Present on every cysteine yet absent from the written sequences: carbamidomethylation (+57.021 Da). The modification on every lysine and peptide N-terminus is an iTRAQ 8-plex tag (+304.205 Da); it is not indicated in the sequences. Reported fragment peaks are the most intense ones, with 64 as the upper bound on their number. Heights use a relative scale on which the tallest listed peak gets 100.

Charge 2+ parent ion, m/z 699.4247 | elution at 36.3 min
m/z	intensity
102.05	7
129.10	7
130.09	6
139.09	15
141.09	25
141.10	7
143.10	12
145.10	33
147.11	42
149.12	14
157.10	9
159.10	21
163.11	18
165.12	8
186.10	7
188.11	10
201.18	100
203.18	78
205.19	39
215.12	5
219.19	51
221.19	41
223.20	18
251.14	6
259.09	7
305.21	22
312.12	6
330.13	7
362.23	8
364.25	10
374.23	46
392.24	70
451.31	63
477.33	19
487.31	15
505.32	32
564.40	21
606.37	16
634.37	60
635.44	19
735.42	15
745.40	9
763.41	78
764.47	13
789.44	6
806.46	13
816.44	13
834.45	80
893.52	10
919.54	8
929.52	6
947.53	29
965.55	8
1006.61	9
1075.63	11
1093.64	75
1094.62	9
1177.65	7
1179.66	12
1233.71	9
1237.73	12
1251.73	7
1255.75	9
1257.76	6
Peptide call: SLEEALK (secure)
PTMs: only the fixed ones
Elemental formula: C48[13C]14H108N14[15N]2O19
Calculated monoisotopic mass: 1396.8387 Da
Intensity explained: 48%
Backbone bonds with an ion: 6 of 6
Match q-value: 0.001
Neutral mass: 1396.835 Da
Residues the ladder does not order: none
Peak annotations:
  102.05 imm(E)
  305.21 whole tag
  312.12 EEA-18 internal
  330.13 EEA internal
  364.25 a1
  374.23 y4-17^2
  392.24 b1
  451.31 y1
  477.33 a2
  487.31 b2-18
  505.32 b2
  564.40 y2
  606.37 a3
  634.37 b3
  635.44 y3
  735.42 a4
  745.40 b4-18
  763.41 b4
  764.47 y4
  806.46 a5
  816.44 b5-18
  834.45 b5
  893.52 y5
  919.54 a6
  929.52 b6-18
  947.53 b6
  1006.61 y6

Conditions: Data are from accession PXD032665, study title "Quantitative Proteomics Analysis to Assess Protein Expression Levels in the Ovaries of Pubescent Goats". The biological material was derived from Capra hircus. Experimental condition: strain: Anhui white goat; material: ovary; itraq mix: prepubertal and pubertal ovaries. The sample was digested using trypsin. Mass spectrometer: Q Exactive HF.